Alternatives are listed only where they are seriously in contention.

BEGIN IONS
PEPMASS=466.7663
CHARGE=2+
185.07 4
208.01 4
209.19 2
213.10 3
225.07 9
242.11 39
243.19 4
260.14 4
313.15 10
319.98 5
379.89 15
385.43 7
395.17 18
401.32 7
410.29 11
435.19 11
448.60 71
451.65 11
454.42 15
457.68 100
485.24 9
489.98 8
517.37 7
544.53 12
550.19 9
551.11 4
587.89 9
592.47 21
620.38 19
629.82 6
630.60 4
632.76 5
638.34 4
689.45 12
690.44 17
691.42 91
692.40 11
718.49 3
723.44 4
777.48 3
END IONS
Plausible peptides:
1. IQAGDPVAR[+6.0201]: 95%
Mods: a heavy SILAC label on R9
Elemental formula: C33[13C]6H67N13O13
Precursor mass error: -0.2 ppm
Intensity explained: 49%
Cleavages seen: 4 of 8
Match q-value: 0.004
Observed mass: 931.518 Da
Order taken from the database: G4-D5, P6-R9
Assigned peaks:
precursor-H2O++ 457.68
y7 691.42
b2 242.11
y6 620.38
y7 isotope 692.40
y8++ 410.29
b3 313.15
b5 485.24
b2-NH3 225.07

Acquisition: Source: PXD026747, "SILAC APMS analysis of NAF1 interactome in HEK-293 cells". The origin of the sample is Homo sapiens. Conditions of this sample: strain: Flp-In T-REx 293; material: cells; time: 3 h induction. Peptides were generated by digestion with trypsin. Mass spectrometer: LTQ Orbitrap Elite. Fragment tolerance: 0.5 m/z.